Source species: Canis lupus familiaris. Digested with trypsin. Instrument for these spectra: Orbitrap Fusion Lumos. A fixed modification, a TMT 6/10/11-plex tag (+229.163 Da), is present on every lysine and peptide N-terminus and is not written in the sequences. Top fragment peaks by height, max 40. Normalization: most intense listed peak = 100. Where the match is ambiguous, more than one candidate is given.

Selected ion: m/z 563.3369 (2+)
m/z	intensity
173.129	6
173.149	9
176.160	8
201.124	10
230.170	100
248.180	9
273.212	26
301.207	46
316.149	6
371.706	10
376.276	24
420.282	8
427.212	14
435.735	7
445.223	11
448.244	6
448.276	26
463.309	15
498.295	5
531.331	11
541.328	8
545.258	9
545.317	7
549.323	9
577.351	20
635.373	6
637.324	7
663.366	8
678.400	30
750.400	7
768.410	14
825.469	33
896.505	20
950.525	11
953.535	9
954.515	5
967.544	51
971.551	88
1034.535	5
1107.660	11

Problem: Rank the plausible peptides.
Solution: AFTSGGK - 0.90

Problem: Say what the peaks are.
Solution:
230.170 → whole tag
273.212 → a1
301.207 → b1
376.276 → y1
420.282 → a2
448.276 → b2
549.323 → b3
577.351 → y4
678.400 → y5
750.400 → b6
825.469 → y6

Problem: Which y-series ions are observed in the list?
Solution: y1, y4, y5 and y6.

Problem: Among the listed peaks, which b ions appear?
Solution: b1, b2, b3 and b6.

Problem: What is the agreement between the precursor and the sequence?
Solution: The error is -0.3 ppm, given a calculated m/z of 563.3371.

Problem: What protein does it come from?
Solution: Fucose-1-phosphate guanylyltransferase (FPGT, A0A8C0RV96), residues 183 to 189.